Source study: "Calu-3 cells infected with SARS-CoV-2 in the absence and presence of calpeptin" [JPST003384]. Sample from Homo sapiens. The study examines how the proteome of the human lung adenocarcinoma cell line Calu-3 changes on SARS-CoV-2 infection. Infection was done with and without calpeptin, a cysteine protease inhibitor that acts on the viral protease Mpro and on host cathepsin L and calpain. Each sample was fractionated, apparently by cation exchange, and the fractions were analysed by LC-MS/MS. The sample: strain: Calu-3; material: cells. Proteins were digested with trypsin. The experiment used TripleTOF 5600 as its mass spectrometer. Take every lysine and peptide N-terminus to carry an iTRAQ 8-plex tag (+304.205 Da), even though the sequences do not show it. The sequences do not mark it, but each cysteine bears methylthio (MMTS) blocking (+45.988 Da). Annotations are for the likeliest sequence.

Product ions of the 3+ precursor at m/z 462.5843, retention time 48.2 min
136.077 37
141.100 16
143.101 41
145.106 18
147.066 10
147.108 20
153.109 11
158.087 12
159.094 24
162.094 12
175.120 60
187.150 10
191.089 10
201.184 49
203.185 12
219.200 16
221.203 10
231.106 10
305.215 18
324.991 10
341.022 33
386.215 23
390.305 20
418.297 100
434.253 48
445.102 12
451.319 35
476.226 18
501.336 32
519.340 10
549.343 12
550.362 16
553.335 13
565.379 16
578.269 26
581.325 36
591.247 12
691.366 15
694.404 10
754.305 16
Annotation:
- 175.120: y1 +R
- 476.226: y3 +WD
- 591.247: y4 +D
- 754.305: y5 +Y
- 418.297: b1 +L
- 519.340: b2 +T
- 501.336: b2-H2O
- 390.305: a1
- 136.077: imm. Y
- 159.094: imm. W
Potential peptides:
#1 LTIYDWDR | 0.99
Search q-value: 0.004
From protein: Myoferlin (MYOF, Q9NZM1)
Species: Homo sapiens
Measured neutral mass: 1384.731 Da
Order not shown by the fragments: W6-D7